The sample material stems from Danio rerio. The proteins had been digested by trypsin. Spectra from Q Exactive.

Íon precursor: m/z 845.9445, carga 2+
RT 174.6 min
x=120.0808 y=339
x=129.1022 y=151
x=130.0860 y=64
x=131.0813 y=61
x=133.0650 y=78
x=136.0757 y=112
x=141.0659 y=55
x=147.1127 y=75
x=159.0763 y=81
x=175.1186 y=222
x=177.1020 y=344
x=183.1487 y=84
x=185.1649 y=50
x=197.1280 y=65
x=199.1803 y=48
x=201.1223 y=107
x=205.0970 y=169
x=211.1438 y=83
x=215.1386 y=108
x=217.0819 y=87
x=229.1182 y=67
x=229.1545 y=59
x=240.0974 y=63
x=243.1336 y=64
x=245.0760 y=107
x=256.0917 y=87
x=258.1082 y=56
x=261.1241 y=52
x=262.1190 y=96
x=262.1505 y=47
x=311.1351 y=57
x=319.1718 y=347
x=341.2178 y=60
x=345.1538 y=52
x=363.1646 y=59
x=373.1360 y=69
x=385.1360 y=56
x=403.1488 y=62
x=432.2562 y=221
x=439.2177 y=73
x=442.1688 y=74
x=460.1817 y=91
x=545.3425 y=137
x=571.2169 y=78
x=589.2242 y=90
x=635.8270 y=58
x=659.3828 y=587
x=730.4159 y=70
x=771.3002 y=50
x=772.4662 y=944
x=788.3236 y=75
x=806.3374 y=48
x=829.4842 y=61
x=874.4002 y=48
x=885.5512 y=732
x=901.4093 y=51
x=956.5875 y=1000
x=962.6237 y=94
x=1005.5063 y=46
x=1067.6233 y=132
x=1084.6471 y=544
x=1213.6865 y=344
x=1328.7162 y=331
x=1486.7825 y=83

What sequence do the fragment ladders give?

Precursor m/z 845.9445 at 2+ works out to 1689.874 Da neutral mass.

Start at 19.018 (water plus a proton) and follow the y series from the C-terminus:
y1 175.1186: +156.1008 = R
y2 262.1505: +87.0319 = S
y3 319.1718: +57.0213 = G
y4 432.2562: +113.0844 = L/I
y5 545.3425: +113.0863 = L/I
y6 659.3828: +114.0403 = N
y7 772.4662: +113.0834 = L/I
y8 885.5512: +113.0850 = L/I
y9 956.5875: +71.0363 = A
y10 1084.6471: +128.0596 = Q
y11 1213.6865: +129.0394 = E
y12 1328.7162: +115.0297 = D
y14 1486.7825: +158.0663 = possibly A + S, or G + T
Last y ion to whole peptide (MH+): 204.10 = possibly F + G

b series read N-terminus first; origin at a proton (1.007):
b2 205.0970: +204.0897 = possibly F + G
b3 262.1190: +57.0220 = G
b4 363.1646: +101.0456 = T
b? 806.3374: +443.1728 = a stretch that the mass alone does not identify

That gives [204.0897]GTDEQALLNLLGSR; these steps do not settle the rest. Each L may be isoleucine.

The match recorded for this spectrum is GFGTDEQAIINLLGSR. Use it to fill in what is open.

204.0897: GF, 204.090 by calculation
The peptide's calculated mass is 1689.869 Da.

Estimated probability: 0.99
Identified fragments: 175.12 y1; 262.15 y2; 319.17 y3; 432.26 y4; 545.34 y5; 659.38 y6; 772.47 y7; 885.55 y8; 956.59 y9; 1084.65 y10; 1213.69 y11; 1328.72 y12; 1486.78 y14; 205.10 b2; 262.12 b3; 363.16 b4; 806.34 b8; 1067.62 y10-NH3; 345.15 b4-H2O; 460.18 b5-H2O; 589.22 b6-H2O; 788.32 b8-H2O; 901.41 b9-H2O; 177.10 a2; 131.08 int. GT-CO; 141.07 int. GT-H2O; 159.08 int. GT; 217.08 int. TD; 240.10 int. EQ-H2O; 245.08 int. DE; 258.11 int. EQ; 341.22 int. IIN; 373.14 int. DEQ; 403.15 int. GTDE; 120.08 imm. F